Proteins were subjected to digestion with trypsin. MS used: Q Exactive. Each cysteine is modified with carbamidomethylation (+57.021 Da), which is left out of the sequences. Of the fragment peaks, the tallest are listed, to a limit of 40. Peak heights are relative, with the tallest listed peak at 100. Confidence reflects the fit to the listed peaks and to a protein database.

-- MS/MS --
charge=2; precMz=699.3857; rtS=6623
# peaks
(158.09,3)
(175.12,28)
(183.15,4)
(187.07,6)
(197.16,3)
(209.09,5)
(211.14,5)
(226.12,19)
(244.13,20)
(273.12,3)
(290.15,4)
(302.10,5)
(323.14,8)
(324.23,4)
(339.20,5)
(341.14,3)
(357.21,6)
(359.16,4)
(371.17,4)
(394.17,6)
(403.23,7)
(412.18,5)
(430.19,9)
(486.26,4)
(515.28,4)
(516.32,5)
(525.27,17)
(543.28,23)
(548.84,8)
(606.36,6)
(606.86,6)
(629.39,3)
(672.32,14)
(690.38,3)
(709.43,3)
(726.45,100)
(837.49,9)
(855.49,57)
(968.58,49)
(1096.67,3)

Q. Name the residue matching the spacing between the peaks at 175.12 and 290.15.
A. The gap amounts to 115.03; the matching residue is aspartate (D) at residue mass 115.03.

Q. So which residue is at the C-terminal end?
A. R = arginine.

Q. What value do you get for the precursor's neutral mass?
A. Result 1396.757 Da; calc: (m/z − 1.00728) × 2.

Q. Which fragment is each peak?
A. {"y6": 726.45, "y7": 855.49, "y8": 968.58, "y1": 175.12, "b5": 543.28, "internal DK": 244.13, "b5-18": 525.27, "b6": 672.32, "y7-18": 837.49, "b4": 430.19, "y9(2+)": 548.84, "y3": 403.23, "b2": 187.07, "y10(2+) iso1": 606.86, "internal DKL": 357.21, "y10(2+)": 606.36, "b4-18": 412.18, "y4": 516.32, "b3": 302.10, "internal PI": 211.14, "internal DKLE": 486.26, "internal DDK": 359.16, "y2": 290.15, "internal PII": 324.23, "a5": 515.28, "internal PI-28": 183.15, "precursor-18(2+)": 690.38, "y2-17": 273.12, "y9": 1096.67, "y1-17": 158.09}

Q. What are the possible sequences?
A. ADDKLEPIILDR (0.99)

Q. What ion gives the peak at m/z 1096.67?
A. Ion: y9. m/z: 1096.67. Corresponds to the last 9 residues (KLEPIILDR), charge 1+.